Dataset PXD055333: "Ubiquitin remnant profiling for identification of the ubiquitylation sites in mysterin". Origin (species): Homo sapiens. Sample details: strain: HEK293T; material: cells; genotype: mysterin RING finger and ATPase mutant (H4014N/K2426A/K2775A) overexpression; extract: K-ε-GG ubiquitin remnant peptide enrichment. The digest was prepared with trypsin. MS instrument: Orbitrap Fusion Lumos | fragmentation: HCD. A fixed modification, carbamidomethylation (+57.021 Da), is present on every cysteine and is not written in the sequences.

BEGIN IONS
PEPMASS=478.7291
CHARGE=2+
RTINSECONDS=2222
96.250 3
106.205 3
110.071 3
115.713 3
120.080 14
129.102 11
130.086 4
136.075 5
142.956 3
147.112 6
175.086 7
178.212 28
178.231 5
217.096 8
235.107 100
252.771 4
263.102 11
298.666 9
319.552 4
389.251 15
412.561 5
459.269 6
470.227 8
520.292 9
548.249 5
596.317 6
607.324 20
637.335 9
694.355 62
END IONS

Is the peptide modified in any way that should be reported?
Yes. Modification list: a diglycine remnant of ubiquitin on K6.

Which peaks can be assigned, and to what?
F immonium: 120.080
y1-H2O+: 129.102
y1-NH3+: 130.086
y1+: 147.112
a2+: 235.107
b2+: 263.102
y2+: 389.251
y3+: 520.292
int SSMK(gg): 548.249
y4+: 607.324
y5+: 694.355

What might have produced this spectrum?
DFSSMK(gg)K
Certainty: 99%

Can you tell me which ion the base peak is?
The m/z 235.107 peak is a2+, meaning the first 2 residues (DF), charge 1+, minus CO.